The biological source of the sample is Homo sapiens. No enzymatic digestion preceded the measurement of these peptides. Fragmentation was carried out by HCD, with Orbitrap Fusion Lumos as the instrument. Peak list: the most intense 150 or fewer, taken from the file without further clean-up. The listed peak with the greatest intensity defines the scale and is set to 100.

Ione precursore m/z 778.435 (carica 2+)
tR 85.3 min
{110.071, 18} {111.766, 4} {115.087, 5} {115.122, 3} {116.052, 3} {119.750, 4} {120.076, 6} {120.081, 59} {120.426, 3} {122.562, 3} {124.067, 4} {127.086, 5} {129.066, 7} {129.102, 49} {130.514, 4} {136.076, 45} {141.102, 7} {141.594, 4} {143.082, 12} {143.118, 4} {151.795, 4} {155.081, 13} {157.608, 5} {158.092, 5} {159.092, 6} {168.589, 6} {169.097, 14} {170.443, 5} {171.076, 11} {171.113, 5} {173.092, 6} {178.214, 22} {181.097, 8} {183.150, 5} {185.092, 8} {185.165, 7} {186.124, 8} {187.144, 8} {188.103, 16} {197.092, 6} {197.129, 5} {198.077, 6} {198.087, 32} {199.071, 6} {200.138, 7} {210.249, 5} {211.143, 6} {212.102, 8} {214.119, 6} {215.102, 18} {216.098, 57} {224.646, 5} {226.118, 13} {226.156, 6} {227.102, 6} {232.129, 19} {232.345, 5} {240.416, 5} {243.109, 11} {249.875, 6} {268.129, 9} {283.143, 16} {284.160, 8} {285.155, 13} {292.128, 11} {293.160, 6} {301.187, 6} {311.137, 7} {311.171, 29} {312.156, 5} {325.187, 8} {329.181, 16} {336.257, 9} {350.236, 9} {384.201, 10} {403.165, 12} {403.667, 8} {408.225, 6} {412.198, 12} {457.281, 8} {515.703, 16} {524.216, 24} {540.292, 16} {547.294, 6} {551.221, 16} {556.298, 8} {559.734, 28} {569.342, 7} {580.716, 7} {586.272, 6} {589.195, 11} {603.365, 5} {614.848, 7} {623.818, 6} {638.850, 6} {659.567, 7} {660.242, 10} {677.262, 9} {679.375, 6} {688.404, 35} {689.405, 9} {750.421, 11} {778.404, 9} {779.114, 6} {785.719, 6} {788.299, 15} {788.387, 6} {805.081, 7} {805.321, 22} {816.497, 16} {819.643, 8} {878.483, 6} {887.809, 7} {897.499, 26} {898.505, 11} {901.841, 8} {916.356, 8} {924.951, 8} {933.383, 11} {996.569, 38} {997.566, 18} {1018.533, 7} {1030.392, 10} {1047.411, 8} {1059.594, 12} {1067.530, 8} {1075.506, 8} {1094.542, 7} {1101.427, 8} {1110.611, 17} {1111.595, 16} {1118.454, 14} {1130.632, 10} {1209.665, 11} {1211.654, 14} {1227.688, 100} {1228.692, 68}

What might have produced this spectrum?
NTLPAGWKPLFVNV
Confidence in the match: very high

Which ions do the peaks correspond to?
y2 232.13
y6 688.40
y7 816.50
y9 1059.59
y10 1130.63
y11 1227.69
b2 216.10
b3 329.18
y2-H2O 214.12
y2-NH3 215.10
b2-H2O 198.09
b2-NH3 199.07
b3-H2O 311.17
b3-NH3 312.16
b4-H2O 408.23
a2 188.10
a3 301.19
int(PAG) 226.12
int(PAGW) 412.20
int(PLFV) 457.28
int(PAGWK) 540.29
Imm-F 120.08
Imm-W 159.09
y6 M+1 689.41
y11 M+1 1228.69

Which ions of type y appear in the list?
y2, y6, y7, y9, y10 and y11.

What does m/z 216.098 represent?
Peak at m/z 216.098, assigned b2: the first 2 residues (NT), charge 1+.